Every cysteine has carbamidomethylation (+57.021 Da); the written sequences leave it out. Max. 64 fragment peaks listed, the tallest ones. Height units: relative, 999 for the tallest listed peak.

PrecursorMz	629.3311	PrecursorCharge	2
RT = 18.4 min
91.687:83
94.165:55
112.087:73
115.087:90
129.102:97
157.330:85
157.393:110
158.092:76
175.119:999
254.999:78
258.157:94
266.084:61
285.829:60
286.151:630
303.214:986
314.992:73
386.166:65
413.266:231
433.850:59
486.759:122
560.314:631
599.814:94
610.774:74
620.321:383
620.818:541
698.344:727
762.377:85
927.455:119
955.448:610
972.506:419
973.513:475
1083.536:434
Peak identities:
- imm(R-NH3), 112.09
- y1-NH3, 158.09
- y1, 175.12
- a2, 258.16
- b2, 286.15
- y2, 303.21
- y8++, 486.76
- y4, 560.31
- parent-H2O++, 620.32
- parent-NH3++, 620.82
- b6, 698.34
- y6, 762.38
- a8, 927.46
- b8, 955.45
- y8, 972.51
- y8 13C, 973.51
- b9, 1083.54
Top candidate: [+42.0106]-SRPLSDQEKR
Estimated probability: 99%
Modified residues: acetylation on the N-terminus | Molecular formula: C51H88N18O19 | Theoretical neutral mass: 1256.6473 Da | Precursor mass error: +0.3 ppm | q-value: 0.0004 | Neutral mass: 1256.648 Da

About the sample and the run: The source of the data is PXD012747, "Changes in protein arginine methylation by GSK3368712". The biological source of the sample is Homo sapiens. Protease: trypsin. For these spectra the fragmentation method was HCD.